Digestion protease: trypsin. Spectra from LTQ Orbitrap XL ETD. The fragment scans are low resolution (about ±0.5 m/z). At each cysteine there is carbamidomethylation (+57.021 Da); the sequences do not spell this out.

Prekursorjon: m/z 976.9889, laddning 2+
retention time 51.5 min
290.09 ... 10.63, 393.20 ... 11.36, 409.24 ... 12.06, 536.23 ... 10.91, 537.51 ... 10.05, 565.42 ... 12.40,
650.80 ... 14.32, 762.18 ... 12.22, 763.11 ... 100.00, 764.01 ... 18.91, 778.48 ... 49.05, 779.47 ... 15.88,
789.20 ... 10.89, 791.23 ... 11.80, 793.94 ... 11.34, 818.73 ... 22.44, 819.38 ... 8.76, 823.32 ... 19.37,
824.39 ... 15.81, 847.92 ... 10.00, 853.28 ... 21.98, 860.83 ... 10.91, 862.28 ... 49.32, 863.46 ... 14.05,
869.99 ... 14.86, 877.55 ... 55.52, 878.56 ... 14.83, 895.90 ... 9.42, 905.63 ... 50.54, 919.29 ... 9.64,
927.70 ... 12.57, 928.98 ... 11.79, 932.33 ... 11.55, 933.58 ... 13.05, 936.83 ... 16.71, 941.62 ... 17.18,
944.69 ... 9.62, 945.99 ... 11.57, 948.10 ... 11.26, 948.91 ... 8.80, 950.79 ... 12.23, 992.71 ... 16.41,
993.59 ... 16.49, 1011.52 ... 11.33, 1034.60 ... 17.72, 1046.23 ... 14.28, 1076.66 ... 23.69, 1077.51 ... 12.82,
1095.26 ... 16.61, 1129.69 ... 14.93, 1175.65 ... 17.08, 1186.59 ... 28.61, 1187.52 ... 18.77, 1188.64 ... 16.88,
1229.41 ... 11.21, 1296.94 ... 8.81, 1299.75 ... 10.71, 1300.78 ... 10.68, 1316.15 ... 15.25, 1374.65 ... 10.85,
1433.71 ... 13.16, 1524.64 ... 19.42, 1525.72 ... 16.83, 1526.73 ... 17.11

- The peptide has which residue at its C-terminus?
  It is arginine (R).

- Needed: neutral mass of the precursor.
  M = (m/z − 1.00728) × 2 = 1951.963 Da.

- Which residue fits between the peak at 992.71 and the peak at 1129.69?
  With a residue mass of 137.06, histidine (H) matches the gap of 136.98.

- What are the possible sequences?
  (+42.01)-TSPTPGALGHDVPTEYIR (near certain)

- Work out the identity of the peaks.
    778.48 y6
  877.55 y7
  992.71 y8
  1129.69 y9
  1186.59 y10
  1299.75 y11
  1524.64 y14
  763.11 y14 2+
  862.28 y16 2+
  905.63 y17 2+
  1076.66 b11
  1175.65 b12
  565.42 b6-H2O or y9 2+
  779.47 y6 isotope
  878.56 y7 isotope
  1077.51 b11 isotope
  1187.52 y10 isotope
  1300.78 y11 isotope
  1525.72 y14 isotope